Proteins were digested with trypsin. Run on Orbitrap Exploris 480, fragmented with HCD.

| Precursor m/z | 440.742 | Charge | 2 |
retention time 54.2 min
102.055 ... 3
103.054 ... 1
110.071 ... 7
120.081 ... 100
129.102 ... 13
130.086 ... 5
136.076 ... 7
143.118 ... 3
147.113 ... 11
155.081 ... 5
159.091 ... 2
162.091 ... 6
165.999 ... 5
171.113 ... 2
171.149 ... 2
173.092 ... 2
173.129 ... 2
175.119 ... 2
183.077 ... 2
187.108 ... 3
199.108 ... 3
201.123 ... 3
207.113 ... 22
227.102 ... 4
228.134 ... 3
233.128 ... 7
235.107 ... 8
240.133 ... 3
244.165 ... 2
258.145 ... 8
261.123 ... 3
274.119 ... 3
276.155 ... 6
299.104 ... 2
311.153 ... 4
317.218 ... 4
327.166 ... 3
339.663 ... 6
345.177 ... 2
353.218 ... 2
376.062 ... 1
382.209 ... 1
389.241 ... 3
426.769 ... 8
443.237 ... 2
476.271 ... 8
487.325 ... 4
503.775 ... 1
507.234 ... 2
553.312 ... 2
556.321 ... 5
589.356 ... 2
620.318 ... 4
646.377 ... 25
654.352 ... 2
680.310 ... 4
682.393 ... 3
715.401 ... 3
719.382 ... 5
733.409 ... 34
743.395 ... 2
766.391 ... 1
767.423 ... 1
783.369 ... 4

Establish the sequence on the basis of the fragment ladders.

With m/z 440.742 and charge 2+, the precursor has a neutral mass of 879.469 Da.

The y ladder begins at 19.018 (water plus a proton) and is read from the C-terminus:
y1 147.113: +128.095 = K
y2 276.155: +129.042 = E
y3 389.241: +113.086 = L/I
y4 476.271: +87.030 = S
y5 589.356: +113.085 = L/I
y6 646.377: +57.021 = G
y7 733.409: +87.032 = S
What is left from the last y ion to MH+: 147.07 = F

Assigned peptide FSGLSIEK, theoretical mass 879.470 Da. The steps do not tell L from I, so the letters chosen there are not shown by the ladders.

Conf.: very strong
What each peak is: 102.055: Imm-E | 120.081: Imm-F | 129.102: y1-H2O | 130.086: y1-NH3 | 143.118: int(GL-CO) | 147.113: y1 | 171.113: int(GL) | 173.129: int(LS-CO) | 201.123: int(LS) | 207.113: a2 | 235.107: b2 | 258.145: y2-H2O | 274.119: b3-H2O | 276.155: y2 | 345.177: int(SGLS) | 389.241: y3 | 476.271: y4 | 589.356: y5 | 646.377: y6 | 715.401: y7-H2O | 733.409: y7